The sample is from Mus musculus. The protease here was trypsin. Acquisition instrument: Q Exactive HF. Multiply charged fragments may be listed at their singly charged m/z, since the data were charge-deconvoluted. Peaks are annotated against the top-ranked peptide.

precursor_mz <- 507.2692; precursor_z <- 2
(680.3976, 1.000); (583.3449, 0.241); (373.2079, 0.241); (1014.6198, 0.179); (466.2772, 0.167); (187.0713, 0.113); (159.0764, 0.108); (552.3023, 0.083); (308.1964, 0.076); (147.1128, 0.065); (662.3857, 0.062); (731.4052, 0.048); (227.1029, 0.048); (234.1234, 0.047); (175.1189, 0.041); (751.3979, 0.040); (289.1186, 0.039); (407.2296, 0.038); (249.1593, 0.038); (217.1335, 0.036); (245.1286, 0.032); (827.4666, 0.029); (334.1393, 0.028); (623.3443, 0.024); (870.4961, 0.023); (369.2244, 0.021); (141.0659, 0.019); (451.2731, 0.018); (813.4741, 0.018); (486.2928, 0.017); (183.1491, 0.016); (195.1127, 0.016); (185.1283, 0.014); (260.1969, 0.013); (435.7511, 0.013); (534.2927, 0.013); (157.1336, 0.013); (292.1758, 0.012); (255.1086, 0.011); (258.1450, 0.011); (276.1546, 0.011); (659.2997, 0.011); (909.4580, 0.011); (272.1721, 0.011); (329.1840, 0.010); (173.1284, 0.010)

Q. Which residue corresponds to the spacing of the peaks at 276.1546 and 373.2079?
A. Difference 97.0533, in line with proline (P) (residue mass 97.0528).

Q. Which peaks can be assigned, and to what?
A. 147.1128 y1; 276.1546 y2; 373.2079 y3; 486.2928 y4; 583.3449 y5; 292.1758 y5 2+; 680.3976 y6; 827.4666 y7; 187.0713 b2; 334.1393 b3; 258.1450 y2-H2O; 662.3857 y6-H2O; 159.0764 a2; 195.1127 internal-PP; 217.1335 internal-FP-CO; 227.1029 internal-PE; 245.1286 internal-FP; 308.1964 internal-PPL; 534.2927 internal-PPLPE

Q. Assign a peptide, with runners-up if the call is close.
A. DAFPPLPEK (prob. 99%)

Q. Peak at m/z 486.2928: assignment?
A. The peak at m/z 486.2928 is y4: the last 4 residues (LPEK), charge 1+.

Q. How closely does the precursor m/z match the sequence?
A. The computed m/z is 507.2687; the error is therefore +0.9 ppm.

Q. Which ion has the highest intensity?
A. m/z 680.3976 represents y6, namely the last 6 residues (PPLPEK), charge 1+.